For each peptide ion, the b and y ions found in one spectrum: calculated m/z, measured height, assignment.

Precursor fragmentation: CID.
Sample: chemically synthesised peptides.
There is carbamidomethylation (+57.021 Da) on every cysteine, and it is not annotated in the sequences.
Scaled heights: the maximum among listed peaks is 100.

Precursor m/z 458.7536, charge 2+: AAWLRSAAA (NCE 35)
143.081 | 3 (b2)
161.092 | 9 (y2)
319.161 | 4 (y4)
329.161 | 11 (b3)
343.193 | 3 (b6^2+)
378.711 | 8 (b7^2+)
387.716 | 90 (y7^2+)
414.230 | 100 (b8^2+)
423.235 | 4 (y8^2+)
442.245 | 8 (b4)
475.262 | 19 (y5)
588.346 | 22 (y6)
598.346 | 9 (b5)
685.378 | 3 (b6)
756.415 | 34 (b7)
774.426 | 17 (y7)
827.452 | 10 (b8)

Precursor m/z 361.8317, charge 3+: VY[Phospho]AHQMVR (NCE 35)
175.119 | 9 (y1)
267.147 | 8 (y4^2+)
274.187 | 8 (y2)
276.104 | 15 (b4^2+)
335.676 | 8 (y5^2+)
340.134 | 18 (b5^2+)
343.105 | 11 (b2)
371.195 | 36 (y6^2+)
405.228 | 18 (y3)
492.710 | 100 (y7^2+)
533.286 | 15 (y4)
551.201 | 20 (b4)

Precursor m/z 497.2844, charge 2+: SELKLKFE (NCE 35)
148.060 | 4 (y1)
217.082 | 41 (b2)
268.658 | 11 (y4^2+)
295.129 | 38 (y2)
330.166 | 11 (b3)
332.705 | 5 (y5^2+)
350.224 | 4 (b6^2+)
389.247 | 100 (y6^2+)
423.224 | 52 (y3)
453.768 | 8 (y7^2+)
458.261 | 9 (b4)
536.308 | 52 (y4)
571.345 | 26 (b5)
664.403 | 43 (y5)
699.440 | 25 (b6)
777.487 | 50 (y6)
846.508 | 12 (b7)

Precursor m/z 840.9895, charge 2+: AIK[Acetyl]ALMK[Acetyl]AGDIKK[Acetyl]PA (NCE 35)
355.234 | 2 (b3)
357.213 | 14 (y3)
426.271 | 1 (b4)
485.308 | 35 (y4)
539.355 | 5 (b5)
598.392 | 7 (y5)
662.886 | 1 (b12^2+)
663.876 | 1 (y12^2+)
670.396 | 6 (b6)
713.419 | 4 (y6)
747.939 | 91 (b13^2+)
770.441 | 12 (y7)
796.466 | 9 (b14^2+)
805.471 | 2 (y14^2+)
911.538 | 15 (b8)
968.560 | 5 (b9)
1011.583 | 4 (y9)
1083.587 | 12 (b10)
1142.624 | 4 (y10)
1196.671 | 69 (b11)
1255.708 | 2 (y11)
1324.766 | 13 (b12)
1326.745 | 2 (y12)
1494.871 | 100 (b13)
1496.850 | 2 (y13)

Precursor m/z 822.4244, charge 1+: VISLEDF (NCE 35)
281.113 | 4 (y2)
300.192 | 5 (b3)
410.156 | 14 (y3)
413.276 | 6 (b4)
523.240 | 19 (y4)
542.318 | 63 (b5)
610.272 | 60 (y5)
657.345 | 100 (b6)
723.356 | 3 (y6)

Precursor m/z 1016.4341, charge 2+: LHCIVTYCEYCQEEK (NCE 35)
411.181 | 19 (b3)
524.265 | 14 (b4)
533.257 | 4 (y4)
588.762 | 2 (b9^2+)
623.333 | 31 (b5)
693.287 | 11 (y5)
705.271 | 2 (y10^2+)
724.381 | 10 (b6)
754.805 | 1 (y11^2+)
811.347 | 2 (y12^2+)
814.339 | 3 (b12^2+)
856.351 | 17 (y6)
887.444 | 35 (b7)
891.363 | 9 (y13^2+)
943.381 | 14 (b14^2+)
959.892 | 26 (y14^2+)
985.393 | 19 (y7)
1047.475 | 10 (b8)
1145.424 | 58 (y8)
1176.518 | 12 (b9)
1308.487 | 44 (y9)
1339.581 | 16 (b10)
1409.535 | 100 (y10)
1499.612 | 4 (b11)
1508.603 | 51 (y11)
1621.687 | 24 (y12)
1627.670 | 7 (b12)
1756.713 | 5 (b13)
1781.718 | 54 (y13)
1885.755 | 5 (b14)

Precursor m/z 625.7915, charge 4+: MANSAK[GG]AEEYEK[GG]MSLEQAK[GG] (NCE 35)
203.085 | 5 (b2)
230.629 | 2 (y3^2+)
261.156 | 22 (y1)
295.151 | 2 (y4^2+)
317.128 | 4 (b3)
332.193 | 15 (y2)
351.693 | 2 (y5^2+)
359.171 | 3 (b6^2+)
388.201 | 1 (y8^3+)
394.690 | 2 (b7^2+)
395.209 | 4 (y6^2+)
404.160 | 5 (b4)
431.215 | 1 (y9^3+)
459.211 | 9 (b8^2+)
460.251 | 11 (y3)
475.197 | 9 (b5)
485.570 | 7 (y10^3+)
523.732 | 8 (b9^2+)
527.572 | 3 (b12^3+)
528.584 | 3 (y11^3+)
571.598 | 17 (y12^3+)
581.798 | 11 (y8^2+)
589.294 | 22 (y4)
595.277 | 8 (y13^3+)
600.263 | 12 (b14^3+)
605.264 | 16 (b10^2+)
637.957 | 10 (b15^3+)
646.319 | 12 (y9^2+)
669.785 | 9 (b11^2+)
675.990 | 24 (y14^3+)
680.972 | 26 (b16^3+)
699.669 | 9 (y15^3+)
702.378 | 10 (y5)
717.335 | 9 (b6)
723.658 | 8 (b17^3+)
727.851 | 58 (y10^2+)
728.679 | 99 (y16^3+)
747.337 | 12 (b18^3+)
766.694 | 46 (y17^3+)
788.372 | 7 (b7)
789.410 | 17 (y6)
790.854 | 100 (b12^2+)
792.372 | 18 (y11^2+)
856.893 | 21 (y12^2+)
892.412 | 18 (y13^2+)
899.890 | 4 (b14^2+)
917.415 | 4 (b8)
920.451 | 5 (y7)
956.432 | 12 (b15^2+)
1013.481 | 2 (y14^2+)
1020.954 | 10 (b16^2+)
1046.457 | 5 (b9)
1049.000 | 1 (y15^2+)
1084.983 | 1 (b17^2+)

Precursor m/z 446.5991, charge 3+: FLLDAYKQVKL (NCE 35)
260.197 | 1 (y2)
261.160 | 13 (b2)
374.244 | 4 (b3)
389.745 | 6 (y6^2+)
425.263 | 13 (y7^2+)
426.237 | 1 (b7^2+)
482.777 | 4 (y8^2+)
490.266 | 1 (b8^2+)
539.319 | 100 (y9^2+)
539.800 | 57 (b9^2+)
595.861 | 23 (y10^2+)
603.848 | 3 (b10^2+)
615.419 | 2 (y5)

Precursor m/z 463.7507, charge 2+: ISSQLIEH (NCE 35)
156.077 | 13 (y1)
201.123 | 33 (b2)
285.119 | 10 (y2)
363.693 | 17 (y6^2+)
398.203 | 36 (y3)
407.209 | 5 (y7^2+)
416.214 | 8 (b4)
511.287 | 29 (y4)
529.298 | 13 (b5)
639.346 | 11 (y5)
642.382 | 6 (b6)
726.378 | 100 (y6)
771.425 | 11 (b7)
813.410 | 35 (y7)

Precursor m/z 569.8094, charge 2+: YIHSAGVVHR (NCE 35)
175.119 | 3 (y1)
277.155 | 1 (b2)
312.178 | 4 (y2)
411.246 | 7 (y3)
414.214 | 21 (b3)
431.736 | 100 (y8^2+)
488.278 | 5 (y9^2+)
501.246 | 5 (b4)
510.315 | 3 (y4)
629.304 | 3 (b6)
638.373 | 18 (y6)
725.405 | 39 (y7)
728.373 | 5 (b7)
827.441 | 4 (b8)
862.464 | 13 (y8)
964.500 | 6 (b9)

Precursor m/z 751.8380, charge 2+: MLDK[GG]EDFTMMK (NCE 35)
245.132 | 5 (b2)
278.153 | 13 (y2)
360.159 | 8 (b3)
409.194 | 13 (y3)
497.221 | 1 (b7^2+)
510.241 | 29 (y4)
547.745 | 1 (b8^2+)
572.262 | 33 (y8^2+)
602.297 | 23 (b4)
613.265 | 4 (b9^2+)
629.776 | 100 (y9^2+)
657.310 | 33 (y5)
678.785 | 3 (b10^2+)
686.318 | 28 (y10^2+)
731.339 | 20 (b5)
772.337 | 39 (y6)
846.366 | 20 (b6)
901.379 | 62 (y7)
993.435 | 16 (b7)
1094.482 | 14 (b8)
1143.517 | 22 (y8)
1225.523 | 18 (b9)
1258.544 | 41 (y9)
1356.563 | 19 (b10)
1371.628 | 3 (y10)

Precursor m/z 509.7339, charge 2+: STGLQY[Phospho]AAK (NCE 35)
189.087 | 17 (b2)
218.150 | 4 (y2)
246.108 | 6 (b3)
289.187 | 5 (y3)
330.641 | 3 (y5^2+)
359.193 | 12 (b4)
387.183 | 4 (y6^2+)
415.694 | 30 (y7^2+)
466.218 | 16 (y8^2+)
487.251 | 8 (b5)
532.217 | 25 (y4)
660.275 | 40 (y5)
730.281 | 3 (b6)
773.359 | 11 (y6)
801.318 | 4 (b7)
830.381 | 100 (y7)
872.355 | 11 (b8)

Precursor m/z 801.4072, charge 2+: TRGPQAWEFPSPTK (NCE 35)
248.160 | 2 (y2)
258.156 | 5 (b2)
315.178 | 2 (b3)
345.213 | 41 (y3)
432.245 | 10 (y4)
463.728 | 1 (b8^2+)
529.298 | 41 (y5)
537.262 | 3 (b9^2+)
540.289 | 12 (b5)
585.788 | 2 (b10^2+)
611.326 | 19 (b6)
629.304 | 3 (b11^2+)
644.322 | 2 (y11^2+)
672.833 | 2 (y12^2+)
676.366 | 71 (y6)
677.831 | 23 (b12^2+)
728.354 | 6 (b13^2+)
750.883 | 4 (y13^2+)
797.405 | 2 (b7)
805.409 | 1 (y7)
926.448 | 100 (b8)
991.488 | 14 (y8)
1062.526 | 10 (y9)
1073.516 | 99 (b9)
1170.569 | 6 (b10)
1257.601 | 46 (b11)
1287.637 | 2 (y11)
1344.658 | 19 (y12)
1455.702 | 7 (b13)